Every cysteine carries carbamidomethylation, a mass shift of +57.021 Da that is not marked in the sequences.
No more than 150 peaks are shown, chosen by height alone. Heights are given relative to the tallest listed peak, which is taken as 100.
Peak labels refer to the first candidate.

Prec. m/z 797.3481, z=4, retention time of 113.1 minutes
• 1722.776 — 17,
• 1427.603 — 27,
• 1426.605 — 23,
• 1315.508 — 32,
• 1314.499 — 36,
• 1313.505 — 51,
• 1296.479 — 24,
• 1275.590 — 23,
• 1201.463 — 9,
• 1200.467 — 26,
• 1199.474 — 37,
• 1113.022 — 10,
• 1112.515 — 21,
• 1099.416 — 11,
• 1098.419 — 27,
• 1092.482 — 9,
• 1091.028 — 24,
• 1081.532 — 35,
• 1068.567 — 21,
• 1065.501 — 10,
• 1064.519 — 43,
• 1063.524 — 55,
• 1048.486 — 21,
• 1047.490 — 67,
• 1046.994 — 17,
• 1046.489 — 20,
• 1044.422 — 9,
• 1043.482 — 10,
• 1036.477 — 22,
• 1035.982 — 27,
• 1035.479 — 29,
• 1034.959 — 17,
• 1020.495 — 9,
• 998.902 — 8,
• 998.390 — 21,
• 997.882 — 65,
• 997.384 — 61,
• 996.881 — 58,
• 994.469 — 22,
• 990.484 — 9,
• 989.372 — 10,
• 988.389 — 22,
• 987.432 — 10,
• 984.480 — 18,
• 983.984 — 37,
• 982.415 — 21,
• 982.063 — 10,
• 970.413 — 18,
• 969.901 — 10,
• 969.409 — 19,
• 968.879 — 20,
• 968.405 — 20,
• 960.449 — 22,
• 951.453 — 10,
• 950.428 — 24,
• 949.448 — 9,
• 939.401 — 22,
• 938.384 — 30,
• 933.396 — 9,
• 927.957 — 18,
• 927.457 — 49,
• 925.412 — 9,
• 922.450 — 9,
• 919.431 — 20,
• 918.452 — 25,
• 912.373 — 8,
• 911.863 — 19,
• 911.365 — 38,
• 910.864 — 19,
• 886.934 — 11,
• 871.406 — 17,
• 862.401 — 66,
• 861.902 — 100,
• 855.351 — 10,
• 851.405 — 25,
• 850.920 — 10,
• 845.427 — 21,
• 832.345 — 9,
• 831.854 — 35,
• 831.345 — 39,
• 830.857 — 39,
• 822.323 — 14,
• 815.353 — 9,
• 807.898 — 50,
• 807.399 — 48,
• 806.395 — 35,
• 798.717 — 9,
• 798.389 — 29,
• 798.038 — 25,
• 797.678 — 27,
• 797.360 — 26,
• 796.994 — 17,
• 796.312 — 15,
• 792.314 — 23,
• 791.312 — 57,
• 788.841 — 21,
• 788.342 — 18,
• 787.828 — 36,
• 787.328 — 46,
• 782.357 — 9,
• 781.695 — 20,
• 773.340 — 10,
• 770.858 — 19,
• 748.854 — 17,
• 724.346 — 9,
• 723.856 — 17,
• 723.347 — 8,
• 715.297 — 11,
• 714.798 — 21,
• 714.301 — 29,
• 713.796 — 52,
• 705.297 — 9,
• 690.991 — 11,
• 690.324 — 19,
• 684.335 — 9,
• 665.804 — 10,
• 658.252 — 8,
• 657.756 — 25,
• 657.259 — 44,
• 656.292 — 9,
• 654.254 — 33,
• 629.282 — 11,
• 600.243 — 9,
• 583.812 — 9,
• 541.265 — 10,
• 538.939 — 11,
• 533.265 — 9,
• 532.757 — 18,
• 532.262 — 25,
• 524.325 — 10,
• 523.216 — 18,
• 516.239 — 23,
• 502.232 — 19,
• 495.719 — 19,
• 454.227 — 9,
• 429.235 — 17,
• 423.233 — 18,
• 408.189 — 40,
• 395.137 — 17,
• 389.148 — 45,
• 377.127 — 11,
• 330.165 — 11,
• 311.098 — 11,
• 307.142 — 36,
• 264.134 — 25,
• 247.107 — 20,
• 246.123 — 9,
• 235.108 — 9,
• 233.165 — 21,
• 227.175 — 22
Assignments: y2+ +CK = 307.14, y3+ +T = 408.19, y4+ +D = 523.22, y5+ +M = 654.25, y6+ +H = 791.31, y7+ +F = 938.38, y8+ +C = 1098.42, y9+ +T = 1199.47, y9++ = 600.24, y10+ +N = 1313.51, y10++ = 657.26, y11+ +L = 1426.61, y11++ = 713.80, y12++ +F = 787.33, y13++ +S = 830.86, y14++ +C = 910.86, y16++ +GD = 996.88, b9+ = 1081.53, b9++ = 541.27, b17++ = 994.47, y10-NH3+ = 1296.48, y11-NH3++ = 705.30, y13-NH3++ = 822.32, y16-NH3++ = 988.39, y17-H2O++ = 1044.42, b9-H2O+ = 1063.52, b9-H2O++ = 532.26, internal-ESL = 330.17, internal-CSF-H2O = 377.13, internal-CSF = 395.14, y10++ isotope = 657.76, y10++ 2nd isotope = 658.25, y11++ isotope = 714.30, y11++ 2nd isotope = 714.80, y11++ 3rd isotope = 715.30, y12++ isotope = 787.83, y6+ isotope = 792.31, y14++ isotope = 911.37, y14++ 2nd isotope = 911.86, y14++ 3rd isotope = 912.37, y16++ isotope = 997.38, y16++ 2nd isotope = 997.88, y16++ 3rd isotope = 998.39, b9-H2O+ isotope = 1064.52, y8+ isotope = 1099.42, y9+ isotope = 1200.47, y9+ 2nd isotope = 1201.46, y10+ isotope = 1314.50, y10+ 2nd isotope = 1315.51, y11+ isotope = 1427.60
Peptide matches:
1. (carb)-IINKHTDESLGDCSFLNTCFHMDTCK (very high, 99%)
Elemental formula: C132H204N38O46S4 | Monoisotopic mass: 3185.3675 Da | Precursor error: -1.3 ppm | Protein's organism: Homo sapiens | Neutral mass: 3185.363 Da

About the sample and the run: The sample under study is from Homo sapiens. Recorded for this sample: strain: LoVo. Protease used: trypsin. Tandem mass spectra were obtained by HCD.